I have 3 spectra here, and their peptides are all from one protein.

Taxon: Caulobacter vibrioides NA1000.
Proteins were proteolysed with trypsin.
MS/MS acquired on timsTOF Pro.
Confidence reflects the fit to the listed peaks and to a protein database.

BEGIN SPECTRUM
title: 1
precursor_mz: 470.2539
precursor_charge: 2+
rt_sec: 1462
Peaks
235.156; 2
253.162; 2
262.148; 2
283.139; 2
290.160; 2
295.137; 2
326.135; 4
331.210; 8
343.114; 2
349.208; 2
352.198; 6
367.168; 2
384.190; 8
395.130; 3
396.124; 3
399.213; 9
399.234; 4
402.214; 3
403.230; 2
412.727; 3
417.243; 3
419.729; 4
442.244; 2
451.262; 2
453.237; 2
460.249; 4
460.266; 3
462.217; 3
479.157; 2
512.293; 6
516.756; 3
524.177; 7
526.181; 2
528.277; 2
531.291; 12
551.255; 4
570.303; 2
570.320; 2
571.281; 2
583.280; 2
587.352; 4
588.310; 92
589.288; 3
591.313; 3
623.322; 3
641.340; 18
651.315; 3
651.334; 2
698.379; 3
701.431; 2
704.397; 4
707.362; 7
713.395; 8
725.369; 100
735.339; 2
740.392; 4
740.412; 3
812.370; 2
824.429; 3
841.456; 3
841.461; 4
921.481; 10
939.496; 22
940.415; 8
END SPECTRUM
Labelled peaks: 725.37 [y(7)], 588.31 [y(6)], 939.50 [precursor], 531.29 [y(5)], 331.21 [y(3)], 707.36 [y(7)-H2O], 352.20 [b(3)], 460.25 [y(4)], 419.73 [y(8) 2+], 570.30 [y(6)-H2O], 571.28 [y(6)-NH3], 442.24 [y(4)-H2O]
Suggested sequence: TLHGAEGVR
Match probability: 99%

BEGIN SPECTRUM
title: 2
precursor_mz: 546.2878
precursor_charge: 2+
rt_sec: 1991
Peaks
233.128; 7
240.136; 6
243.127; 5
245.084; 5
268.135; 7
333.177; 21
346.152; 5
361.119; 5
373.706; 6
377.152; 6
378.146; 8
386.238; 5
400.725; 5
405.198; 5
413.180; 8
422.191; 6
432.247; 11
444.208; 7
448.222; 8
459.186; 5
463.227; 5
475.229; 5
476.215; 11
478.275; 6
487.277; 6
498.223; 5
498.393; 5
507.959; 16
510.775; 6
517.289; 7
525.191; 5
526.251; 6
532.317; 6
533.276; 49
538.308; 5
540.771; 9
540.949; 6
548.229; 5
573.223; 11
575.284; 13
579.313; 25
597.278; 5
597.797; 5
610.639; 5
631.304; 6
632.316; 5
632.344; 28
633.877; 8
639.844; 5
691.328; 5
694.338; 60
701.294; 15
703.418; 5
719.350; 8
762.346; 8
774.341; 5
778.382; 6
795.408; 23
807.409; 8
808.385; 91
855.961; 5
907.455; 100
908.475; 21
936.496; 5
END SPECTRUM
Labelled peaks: 907.46 [y(8)], 808.39 [y(7)], 694.34 [y(6)], 579.31 [y(5)], 333.18 [y(3)], 432.25 [y(4)], 476.22 [internal-VNDF], 510.78 [y(9) 2+]
Suggested sequence: ALVNDFVGQ(+0.98)K
Match probability: 98%

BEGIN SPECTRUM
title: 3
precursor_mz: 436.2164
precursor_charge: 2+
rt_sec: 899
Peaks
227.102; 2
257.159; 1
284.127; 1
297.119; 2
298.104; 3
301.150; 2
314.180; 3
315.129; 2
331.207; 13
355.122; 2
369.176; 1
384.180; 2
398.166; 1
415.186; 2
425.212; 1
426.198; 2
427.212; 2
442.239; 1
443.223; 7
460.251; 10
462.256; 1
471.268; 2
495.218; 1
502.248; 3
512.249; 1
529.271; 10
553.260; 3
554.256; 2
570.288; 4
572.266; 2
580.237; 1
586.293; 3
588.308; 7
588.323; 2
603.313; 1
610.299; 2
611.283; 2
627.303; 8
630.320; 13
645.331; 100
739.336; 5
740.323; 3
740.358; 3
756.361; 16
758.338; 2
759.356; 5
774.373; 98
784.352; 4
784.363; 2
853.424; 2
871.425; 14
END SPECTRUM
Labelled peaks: 645.33 [y(6)], 774.37 [y(7)], 756.36 [y(7)-H2O], 871.43 [precursor], 331.21 [y(3)], 460.25 [y(4)], 443.22 [y(4)-NH3], 588.31 [y(5)], 314.18 [y(3)-NH3], 227.10 [b(2)], 315.13 [internal-EGQ], 427.21 [precursor-H2O 2+], 297.12 [internal-EGQ-H2O], 580.24 [b(6)-H2O], 284.13 [b(3)], 257.16 [y(2)-NH3], 442.24 [y(4)-H2O]
Suggested sequence: PEGQEGVR
Match probability: 99%

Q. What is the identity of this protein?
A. Methylglutaconyl-CoA hydratase (CCNA_02251, A0A0H3CA75).

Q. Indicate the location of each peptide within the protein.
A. TLHGAEGVR (59-67), ALVNDFVGQK (231-240), PEGQEGVR (260-267).

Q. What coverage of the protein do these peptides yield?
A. 10% (27 of 279 residues).